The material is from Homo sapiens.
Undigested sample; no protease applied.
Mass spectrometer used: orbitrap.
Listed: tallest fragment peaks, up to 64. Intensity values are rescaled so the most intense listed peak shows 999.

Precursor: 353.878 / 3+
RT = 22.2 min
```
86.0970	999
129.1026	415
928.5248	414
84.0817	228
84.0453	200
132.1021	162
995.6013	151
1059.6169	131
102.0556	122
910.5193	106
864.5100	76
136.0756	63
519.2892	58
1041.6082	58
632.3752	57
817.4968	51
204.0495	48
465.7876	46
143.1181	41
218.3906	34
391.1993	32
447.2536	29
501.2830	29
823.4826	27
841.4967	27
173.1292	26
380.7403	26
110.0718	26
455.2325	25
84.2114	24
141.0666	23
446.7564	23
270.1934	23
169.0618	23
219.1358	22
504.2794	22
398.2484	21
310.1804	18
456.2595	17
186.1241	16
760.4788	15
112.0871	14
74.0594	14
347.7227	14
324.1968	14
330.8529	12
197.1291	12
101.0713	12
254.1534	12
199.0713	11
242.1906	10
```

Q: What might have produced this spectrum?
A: EGLKKRESL
Assignment confidence: very high

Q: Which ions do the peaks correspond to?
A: {"y1": 132.1021, "y2": 219.1358, "y4": 504.2794, "y5": 632.3752, "y6": 760.4788, "y6^2": 380.7403, "y8^2": 465.7876, "b7": 841.4967, "b8": 928.5248, "b2-H2O": 169.0618, "b6-H2O^2": 347.7227, "b7-H2O": 823.4826, "b8-H2O": 910.5193, "b8-NH3^2": 456.2595, "a1": 102.0556, "precursor": 1059.6169, "internal KRES": 501.2830, "E-H2O immonium": 84.0453, "K-NH3 immonium": 84.0817, "L/I immonium": 86.0970, "R-NH3 immonium": 112.0871}